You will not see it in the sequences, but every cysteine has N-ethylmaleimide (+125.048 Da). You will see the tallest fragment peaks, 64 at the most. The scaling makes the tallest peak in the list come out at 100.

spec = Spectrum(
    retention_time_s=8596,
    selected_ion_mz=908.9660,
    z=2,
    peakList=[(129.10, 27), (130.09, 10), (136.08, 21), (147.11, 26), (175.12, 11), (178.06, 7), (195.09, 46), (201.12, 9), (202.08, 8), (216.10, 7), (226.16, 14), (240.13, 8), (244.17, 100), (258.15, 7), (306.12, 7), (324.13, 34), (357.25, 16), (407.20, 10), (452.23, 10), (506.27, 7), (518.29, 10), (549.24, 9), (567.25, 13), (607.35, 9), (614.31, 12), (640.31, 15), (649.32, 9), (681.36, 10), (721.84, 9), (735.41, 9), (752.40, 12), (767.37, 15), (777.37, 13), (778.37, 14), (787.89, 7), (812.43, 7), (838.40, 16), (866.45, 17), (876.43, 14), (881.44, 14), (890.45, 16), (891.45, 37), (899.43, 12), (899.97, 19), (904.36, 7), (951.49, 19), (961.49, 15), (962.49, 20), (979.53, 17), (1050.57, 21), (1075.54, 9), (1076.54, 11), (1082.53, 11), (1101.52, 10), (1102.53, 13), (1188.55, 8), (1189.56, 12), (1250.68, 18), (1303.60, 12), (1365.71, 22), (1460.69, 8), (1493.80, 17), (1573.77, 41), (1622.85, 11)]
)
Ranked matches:
1) GHEKDSLALMQSYLPK (prob. 99%)
Elemental formula: C80H129N21O25S; Precursor error: -0.8 ppm; Share of listed intensity explained: 66%; Cleavages seen: 13 of 15; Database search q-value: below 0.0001; From protein: 26S proteasome non-ATPase regulatory subunit 1 (Rpn2, Q9V3P6); Protein positions: 429-444; Residues whose order the peaks leave open: G1-H2, S6-L7
Marked peaks: y1-H2O (129.10), y1-NH3 (130.09), imm Y (136.08), y1 (147.11), b2 (195.09), internal-SL (201.12), internal-QS (216.10), y2-H2O (226.16), internal-EK-H2O (240.13), y2 (244.17), internal-EK (258.15), b3-H2O (306.12), b3 (324.13), y3 (357.25), b4 (452.23), b5-H2O (549.24), b5 (567.25), y5 (607.35), b12-H2O++ (640.31), b12++ (649.32), b13-H2O++ (721.84), y6 (735.41), b7 (767.37), b8 (838.40), y7 (866.45), precursor-H2O++ (899.97), b9 (951.49), y8 (979.53), y9 (1050.57), b10 (1082.53), y11 (1250.68), y12 (1365.71), b13 (1460.69), y13 (1493.80), b14 (1573.77), y14 (1622.85)

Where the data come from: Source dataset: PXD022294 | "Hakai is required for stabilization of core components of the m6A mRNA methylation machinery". The sample comes from Drosophila melanogaster. Experimental condition: strain: S2R+; material: cells; genotype: control knockdown (lacZ dsRNA). Proteins were cut into peptides with trypsin. Note that the data were acquired on Q Exactive Plus with HCD fragmentation.